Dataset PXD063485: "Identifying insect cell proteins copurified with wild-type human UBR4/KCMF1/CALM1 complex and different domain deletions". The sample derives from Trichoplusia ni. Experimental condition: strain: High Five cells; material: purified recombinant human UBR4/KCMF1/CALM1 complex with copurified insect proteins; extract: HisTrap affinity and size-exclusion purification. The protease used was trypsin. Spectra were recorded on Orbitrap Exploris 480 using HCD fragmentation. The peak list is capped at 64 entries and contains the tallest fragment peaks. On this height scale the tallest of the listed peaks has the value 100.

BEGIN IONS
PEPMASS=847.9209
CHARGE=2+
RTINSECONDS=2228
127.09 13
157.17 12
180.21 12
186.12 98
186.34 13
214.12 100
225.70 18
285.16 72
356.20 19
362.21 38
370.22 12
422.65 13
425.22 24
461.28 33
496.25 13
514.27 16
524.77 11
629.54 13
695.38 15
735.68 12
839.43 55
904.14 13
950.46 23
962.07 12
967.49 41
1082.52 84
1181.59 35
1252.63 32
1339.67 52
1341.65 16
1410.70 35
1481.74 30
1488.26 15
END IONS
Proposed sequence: NVAASAVDQGSSFVGSAK (0.99)
Mods: none | Calculated mass: 1693.8271 Da | Error: +0.1 ppm | Cleavages seen: 11 of 17 | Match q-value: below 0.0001 | Order taken from the database: N1-V2, G10-S11, S12-F13, G15-K18
Peak annotations: 214.12 -> b2, 186.12 -> a2, 1082.52 -> y11, 285.16 -> b3, 839.43 -> y9, 1339.67 -> y14, 967.49 -> y10, 362.21 -> y4, 1181.59 -> y12, 1410.70 -> y15, 461.28 -> y5, 1252.63 -> y13, 1481.74 -> y16, 425.22 -> b5-H2O, 950.46 -> y10-NH3, 356.20 -> b4, 514.27 -> b6, 695.38 -> y7, 496.25 -> b6-H2O